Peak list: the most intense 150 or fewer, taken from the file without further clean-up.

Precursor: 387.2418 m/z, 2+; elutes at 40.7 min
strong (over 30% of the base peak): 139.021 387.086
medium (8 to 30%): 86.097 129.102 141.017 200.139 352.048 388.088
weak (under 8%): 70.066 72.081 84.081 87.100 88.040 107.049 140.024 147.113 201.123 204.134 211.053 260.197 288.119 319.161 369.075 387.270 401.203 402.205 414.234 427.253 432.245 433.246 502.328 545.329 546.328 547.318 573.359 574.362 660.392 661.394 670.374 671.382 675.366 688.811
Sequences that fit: {"LSAELLK": 0.95}
PTMs: none
Molecular formula: C35H64N8O11
Calculated monoisotopic mass: 772.4695 Da
Intensity explained: 24%
Backbone bonds with an ion: 6 of 6
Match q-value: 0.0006
Precursor neutral mass: 772.469 Da
Fragment ions: 84.081 imm(K-NH3) | 86.097 imm(L/I) | 87.100 imm(L/I) isotope | 129.102 y1-H2O | 147.113 y1 | 201.123 b2 | 260.197 y2 | 288.119 SAE internal | 401.203 b4 | 402.205 b4 isotope | 427.253 AELL internal | 502.328 y4 | 573.359 y5 | 574.362 y5 isotope | 660.392 y6 | 661.394 y6 isotope

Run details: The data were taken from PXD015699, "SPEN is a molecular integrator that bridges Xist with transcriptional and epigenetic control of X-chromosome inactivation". Origin (species): Mus musculus. Conditions of this sample: material: nuclear extract; extract: GFP-trap immunoprecipitate. Peptides were generated by digestion with trypsin. For these measurements the instrument was Q Exactive HF-X and fragmentation was done by HCD.